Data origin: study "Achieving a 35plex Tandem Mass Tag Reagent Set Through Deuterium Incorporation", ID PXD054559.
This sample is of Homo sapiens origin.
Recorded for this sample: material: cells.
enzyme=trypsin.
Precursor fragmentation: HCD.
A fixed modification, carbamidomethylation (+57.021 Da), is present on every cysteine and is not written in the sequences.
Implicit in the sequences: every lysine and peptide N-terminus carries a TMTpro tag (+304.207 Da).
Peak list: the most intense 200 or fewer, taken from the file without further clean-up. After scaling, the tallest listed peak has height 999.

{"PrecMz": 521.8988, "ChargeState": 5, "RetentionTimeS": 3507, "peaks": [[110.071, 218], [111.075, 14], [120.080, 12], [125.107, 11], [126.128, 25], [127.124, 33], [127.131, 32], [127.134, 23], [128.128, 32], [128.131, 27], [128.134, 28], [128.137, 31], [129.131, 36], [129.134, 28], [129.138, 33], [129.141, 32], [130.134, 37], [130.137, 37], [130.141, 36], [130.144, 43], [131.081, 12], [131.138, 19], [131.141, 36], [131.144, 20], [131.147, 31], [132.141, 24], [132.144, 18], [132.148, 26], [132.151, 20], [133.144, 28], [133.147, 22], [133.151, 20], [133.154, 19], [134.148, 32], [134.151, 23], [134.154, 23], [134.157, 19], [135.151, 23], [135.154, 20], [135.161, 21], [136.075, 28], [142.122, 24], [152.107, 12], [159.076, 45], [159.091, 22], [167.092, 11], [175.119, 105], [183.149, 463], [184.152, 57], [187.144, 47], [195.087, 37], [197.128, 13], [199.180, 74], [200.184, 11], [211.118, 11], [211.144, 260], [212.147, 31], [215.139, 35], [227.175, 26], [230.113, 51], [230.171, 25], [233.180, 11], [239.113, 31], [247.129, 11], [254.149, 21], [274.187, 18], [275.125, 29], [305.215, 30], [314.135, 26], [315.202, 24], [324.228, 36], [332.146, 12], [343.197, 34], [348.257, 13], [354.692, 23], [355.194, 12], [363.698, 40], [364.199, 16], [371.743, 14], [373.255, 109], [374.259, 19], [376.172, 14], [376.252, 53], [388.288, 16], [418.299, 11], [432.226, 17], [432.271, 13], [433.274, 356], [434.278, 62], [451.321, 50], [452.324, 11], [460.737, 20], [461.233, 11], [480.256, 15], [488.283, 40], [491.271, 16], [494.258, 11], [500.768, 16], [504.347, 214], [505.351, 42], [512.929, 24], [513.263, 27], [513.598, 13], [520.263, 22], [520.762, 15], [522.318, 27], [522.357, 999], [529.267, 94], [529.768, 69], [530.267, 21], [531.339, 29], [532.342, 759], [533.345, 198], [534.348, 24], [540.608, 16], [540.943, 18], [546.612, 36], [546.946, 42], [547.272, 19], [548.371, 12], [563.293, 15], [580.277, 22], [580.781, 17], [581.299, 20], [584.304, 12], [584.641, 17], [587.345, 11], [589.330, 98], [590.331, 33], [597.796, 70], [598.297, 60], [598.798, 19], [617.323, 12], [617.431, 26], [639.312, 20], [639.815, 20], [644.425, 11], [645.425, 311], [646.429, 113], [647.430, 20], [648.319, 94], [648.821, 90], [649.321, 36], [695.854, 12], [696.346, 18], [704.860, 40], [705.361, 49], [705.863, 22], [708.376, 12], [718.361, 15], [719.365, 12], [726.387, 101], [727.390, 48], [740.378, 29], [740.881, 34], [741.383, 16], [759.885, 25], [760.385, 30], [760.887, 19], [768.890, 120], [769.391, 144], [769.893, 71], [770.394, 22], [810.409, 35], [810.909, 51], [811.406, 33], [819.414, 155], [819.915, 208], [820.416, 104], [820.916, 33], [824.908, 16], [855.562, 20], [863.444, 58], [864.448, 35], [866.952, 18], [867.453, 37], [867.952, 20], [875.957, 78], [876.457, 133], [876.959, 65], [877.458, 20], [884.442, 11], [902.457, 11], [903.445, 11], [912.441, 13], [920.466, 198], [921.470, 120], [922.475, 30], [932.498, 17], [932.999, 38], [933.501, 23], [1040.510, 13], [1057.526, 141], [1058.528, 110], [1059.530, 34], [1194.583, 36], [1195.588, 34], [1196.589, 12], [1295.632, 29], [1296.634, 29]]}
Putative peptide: AGVLPLLTGAITHHGHHTDVVR, near certain, 99%
Elemental formula: C110[13C]7H190N34[15N]2O31; Calculated monoisotopic mass: 2604.4573 Da; Precursor mass error: +0.1 ppm; Share of listed intensity explained: 84%; Bond coverage: 21 of 21; Protein's organism: Homo sapiens; Order not shown by the fragments: none
Annotated peaks: immonium H (110.071), immonium H isotope (111.075), reporter (126.128), reporter (127.124), reporter (127.131), reporter (127.134), reporter (128.128), reporter (128.131), reporter (128.134), reporter (128.137), reporter (129.131), reporter (129.134), reporter (129.138), reporter (129.141), reporter (130.134), reporter (130.137), reporter (130.141), reporter (130.144), internal TG-CO (131.081), reporter (131.138), reporter (131.141), reporter (131.144), reporter (131.147), reporter (132.141), reporter (132.144), reporter (132.148), reporter (132.151), reporter (133.144), reporter (133.147), reporter (133.151), reporter (133.154), reporter (134.148), reporter (134.151), reporter (134.154), reporter (134.157), reporter (135.151), reporter (135.154), reporter (135.161), internal TG (159.076), internal HG-CO (167.092), y1 (175.119), internal LP-CO (183.149), internal LP-CO isotope (184.152), internal LT-CO (187.144), internal HG (195.087), internal LT-H2O (197.128), internal LL-CO (199.180), internal LL-CO isotope (200.184), internal TH-CO (211.118), internal LP (211.144), internal LP isotope (212.147), internal LT (215.139), internal LL (227.175), internal TGA (230.113), internal TH (239.113), internal HH-CO (247.129), y2 (274.187), internal HH (275.125), intact tag (305.215), internal LPL (324.228), internal HHG (332.146), internal LTGA (343.197), a1 (348.257), y6-H2O++ (354.692), y6-H2O++ isotope (355.194), y6++ (363.698), y6++ isotope (364.199), y3 (373.255), y3 isotope (374.259), internal THH (376.172), b1 (376.252), y7++ (432.226), b2 (433.274), b2 isotope (434.278), y8++ (460.737), y4 (488.283), a3 (504.347), a3 isotope (505.351), y14+++ (512.929), y14+++ isotope (513.263), y14+++ 2nd isotope (513.598), y9-H2O++ (520.263), y9-H2O++ isotope (520.762), y9++ (529.267), y9++ isotope (529.768), y9++ 2nd isotope (530.267), b3 (532.342), b3 isotope (533.345), b3 2nd isotope (534.348), y15+++ (546.612), y15+++ isotope (546.946), y16+++ (584.304), y16+++ isotope (584.641), y5 (589.330), y5 isotope (590.331), y10++ (597.796), y10++ isotope (598.297), y10++ 2nd isotope (598.798), a4 (617.431), y11-H2O++ (639.312), y11-H2O++ isotope (639.815), b4 (645.425), b4 isotope (646.429), b4 2nd isotope (647.430), y11++ (648.319), y11++ isotope (648.821), y11++ 2nd isotope (649.321), y12-H2O++ (695.854), y12-NH3++ (696.346), y12++ (704.860), y12++ isotope (705.361), y12++ 2nd isotope (705.863), y6-H2O (708.376), y6 (726.387), y6 isotope (727.390), y13++ (740.378), y13++ isotope (740.881), y13++ 2nd isotope (741.383), y14-H2O++ (759.885), y14-H2O++ isotope (760.385), y14-H2O++ 2nd isotope (760.887), y14++ (768.890), y14++ isotope (769.391), y14++ 2nd isotope (769.893), y14++ 3rd isotope (770.394), y15-H2O++ (810.409), y15-H2O++ isotope (810.909), y15-H2O++ 2nd isotope (811.406), y15++ (819.414), y15++ isotope (819.915), y15++ 2nd isotope (820.416), y15++ 3rd isotope (820.916), b6 (855.562), y7 (863.444), y7 isotope (864.448), y16-H2O++ (866.952), y16-H2O++ isotope (867.453), y16-H2O++ 2nd isotope (867.952), y16++ (875.957), y16++ isotope (876.457), y16++ 2nd isotope (876.959), y16++ 3rd isotope (877.458), y8-H2O (902.457), y8-NH3 (903.445), y8 (920.466), y8 isotope (921.470), y8 2nd isotope (922.475), y17++ (932.498), y17++ isotope (932.999), y17++ 2nd isotope (933.501), y9 (1057.526), y9 isotope (1058.528), y9 2nd isotope (1059.530), y10 (1194.583), y10 isotope (1195.588), y10 2nd isotope (1196.589), y11 (1295.632), y11 isotope (1296.634)